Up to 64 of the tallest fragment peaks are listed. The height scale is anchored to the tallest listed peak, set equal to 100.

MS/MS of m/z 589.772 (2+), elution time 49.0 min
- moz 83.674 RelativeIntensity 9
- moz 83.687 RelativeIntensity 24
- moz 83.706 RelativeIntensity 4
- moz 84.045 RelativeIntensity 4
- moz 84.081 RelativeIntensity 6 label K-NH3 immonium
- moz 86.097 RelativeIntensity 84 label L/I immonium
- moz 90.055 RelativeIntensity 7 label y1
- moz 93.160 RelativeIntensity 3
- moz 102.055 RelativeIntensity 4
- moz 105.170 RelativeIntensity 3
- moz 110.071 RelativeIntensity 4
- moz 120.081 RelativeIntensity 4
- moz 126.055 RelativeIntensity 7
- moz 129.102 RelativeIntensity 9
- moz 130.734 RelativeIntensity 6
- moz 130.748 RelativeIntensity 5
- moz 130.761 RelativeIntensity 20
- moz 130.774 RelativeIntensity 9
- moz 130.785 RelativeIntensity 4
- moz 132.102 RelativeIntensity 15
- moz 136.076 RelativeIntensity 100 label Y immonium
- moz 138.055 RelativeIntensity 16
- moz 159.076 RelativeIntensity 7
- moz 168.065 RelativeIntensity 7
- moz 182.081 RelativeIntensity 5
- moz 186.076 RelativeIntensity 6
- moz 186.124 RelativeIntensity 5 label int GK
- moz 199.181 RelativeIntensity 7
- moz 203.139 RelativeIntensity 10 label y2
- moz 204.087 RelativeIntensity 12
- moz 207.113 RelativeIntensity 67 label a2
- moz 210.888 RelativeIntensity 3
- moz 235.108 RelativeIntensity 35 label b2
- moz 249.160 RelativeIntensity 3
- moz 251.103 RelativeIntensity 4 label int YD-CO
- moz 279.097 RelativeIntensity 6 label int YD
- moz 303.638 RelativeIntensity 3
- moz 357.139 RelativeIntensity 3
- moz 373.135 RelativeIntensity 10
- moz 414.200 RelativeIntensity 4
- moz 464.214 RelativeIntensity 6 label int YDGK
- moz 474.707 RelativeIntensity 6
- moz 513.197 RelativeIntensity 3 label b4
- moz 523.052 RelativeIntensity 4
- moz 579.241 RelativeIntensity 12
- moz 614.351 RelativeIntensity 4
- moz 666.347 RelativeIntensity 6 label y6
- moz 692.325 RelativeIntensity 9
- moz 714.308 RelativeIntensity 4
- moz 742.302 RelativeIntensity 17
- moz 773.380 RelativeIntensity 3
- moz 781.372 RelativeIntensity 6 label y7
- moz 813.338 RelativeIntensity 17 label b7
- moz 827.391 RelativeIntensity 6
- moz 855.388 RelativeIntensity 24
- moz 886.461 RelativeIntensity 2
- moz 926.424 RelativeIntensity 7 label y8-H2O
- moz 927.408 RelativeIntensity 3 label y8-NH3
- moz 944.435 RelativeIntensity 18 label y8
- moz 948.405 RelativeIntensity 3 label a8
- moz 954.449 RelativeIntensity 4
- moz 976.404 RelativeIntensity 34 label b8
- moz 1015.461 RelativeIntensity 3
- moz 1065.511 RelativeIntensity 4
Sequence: YAYDGKDYIA 50% / YAYDGKDYLA 50%
I/L variants: identical fragment masses.

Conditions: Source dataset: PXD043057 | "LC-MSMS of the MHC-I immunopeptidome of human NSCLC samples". Taxonomy: Homo sapiens. Experimental condition: material: lung tumor tissue; clinical group: non-small cell lung carcinoma; extract: MHC class I immunoprecipitation (W6/32), eluted peptides. Protease digestion: not performed. MS/MS acquired on orbitrap.